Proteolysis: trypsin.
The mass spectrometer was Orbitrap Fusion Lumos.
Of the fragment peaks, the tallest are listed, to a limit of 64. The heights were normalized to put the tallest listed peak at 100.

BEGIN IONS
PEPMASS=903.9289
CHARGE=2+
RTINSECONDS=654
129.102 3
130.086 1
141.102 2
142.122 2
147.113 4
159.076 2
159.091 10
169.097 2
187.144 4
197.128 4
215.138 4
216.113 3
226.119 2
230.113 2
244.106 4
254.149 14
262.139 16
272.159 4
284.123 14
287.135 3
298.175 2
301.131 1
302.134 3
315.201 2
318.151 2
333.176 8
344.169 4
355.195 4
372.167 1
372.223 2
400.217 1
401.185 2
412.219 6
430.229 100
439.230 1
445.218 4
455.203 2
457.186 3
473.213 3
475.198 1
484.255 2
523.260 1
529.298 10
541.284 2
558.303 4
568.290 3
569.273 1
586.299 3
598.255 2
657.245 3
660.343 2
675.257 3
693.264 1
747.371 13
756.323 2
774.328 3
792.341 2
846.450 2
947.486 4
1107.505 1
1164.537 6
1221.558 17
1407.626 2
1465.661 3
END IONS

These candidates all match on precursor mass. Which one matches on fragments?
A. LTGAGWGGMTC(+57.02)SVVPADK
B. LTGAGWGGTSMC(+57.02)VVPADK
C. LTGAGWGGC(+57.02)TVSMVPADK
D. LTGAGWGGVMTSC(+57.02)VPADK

Pick C, LTGAGWGGC(+57.02)TVSMVPADK.

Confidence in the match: 0.99
Ions assigned:
430.229  y4
1221.558  y12
262.139  y2
254.149  b3-H2O
284.123  int. PAD
747.371  y7
159.091  imm. W
529.298  y5
333.176  y3
412.219  y4-H2O
1164.537  y11
147.113  y1
947.486  y9
244.106  int. GW
272.159  b3
197.128  b2-H2O
215.138  b2
558.303  a6
187.144  a2
586.299  b6
216.113  int. GW-CO
129.102  y1-H2O
287.135  int. TGAG
568.290  b6-H2O
372.223  a5
230.113  int. TGA
660.343  y6
169.097  int. PA
1407.626  y13
159.076  int. TG
141.102  int. PA-CO
372.167  int. GAGW
400.217  b5
130.086  y1-NH3
301.131  int. GWG
1107.505  y10